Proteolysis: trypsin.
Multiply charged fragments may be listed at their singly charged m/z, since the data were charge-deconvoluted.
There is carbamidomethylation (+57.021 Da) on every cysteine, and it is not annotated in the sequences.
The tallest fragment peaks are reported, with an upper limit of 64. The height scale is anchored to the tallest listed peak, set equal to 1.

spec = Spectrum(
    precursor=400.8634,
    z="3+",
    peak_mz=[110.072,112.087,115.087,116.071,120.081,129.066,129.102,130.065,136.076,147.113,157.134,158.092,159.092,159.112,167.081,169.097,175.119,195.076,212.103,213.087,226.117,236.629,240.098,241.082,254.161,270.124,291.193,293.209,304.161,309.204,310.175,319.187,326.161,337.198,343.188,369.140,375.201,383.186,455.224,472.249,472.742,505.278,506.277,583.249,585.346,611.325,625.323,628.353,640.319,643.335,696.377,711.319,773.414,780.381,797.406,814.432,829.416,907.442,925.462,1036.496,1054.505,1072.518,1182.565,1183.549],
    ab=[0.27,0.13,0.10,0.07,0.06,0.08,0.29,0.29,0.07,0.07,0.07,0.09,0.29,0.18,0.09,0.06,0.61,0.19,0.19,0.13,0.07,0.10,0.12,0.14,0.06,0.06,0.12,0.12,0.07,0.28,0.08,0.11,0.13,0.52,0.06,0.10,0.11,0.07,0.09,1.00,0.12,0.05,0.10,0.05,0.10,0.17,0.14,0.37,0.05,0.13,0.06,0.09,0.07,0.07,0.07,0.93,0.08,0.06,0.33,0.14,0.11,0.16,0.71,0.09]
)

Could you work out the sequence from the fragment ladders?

Precursor m/z 400.8634 at 3+ works out to 1199.568 Da neutral mass.

y ions, from the C-terminus, starting at water plus a proton (19.018):
y1 175.119: +156.101 = R
y2 304.161: +129.042 = E
y3 375.201: +71.040 = A
y4 472.249: +97.048 = P
y5 628.353: +156.104 = R
y6 814.432: +186.079 = W
y8 1072.518: +258.086 = a mass that would fit E + E
How far from the last y ion to MH+? 128.06 = Q

From these steps alone: Q[gap 258.086]WRPAER.

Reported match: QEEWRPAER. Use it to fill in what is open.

258.086 Da is EE, whose residues add up to 258.085.
The peptide's calculated mass is 1199.568 Da.

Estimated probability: 99%
Peak annotations: y1 at 175.119, y2 at 304.161, y3 at 375.201, y4 at 472.249, y4(2+) at 236.629, y5 at 628.353, y6 at 814.432, y8 at 1072.518, y1-17 at 158.092, y4-17 at 455.224, y5-17 at 611.325, y6-17 at 797.406, y7-18 at 925.462, y8-18 at 1054.505, b2-18 at 240.098, b2-17 at 241.082, b3-18 at 369.140, b5-18 at 711.319, int(PA) at 169.097, int(RP) at 254.161, int(WR) at 343.188, R-17 immonium at 112.087, W immonium at 159.092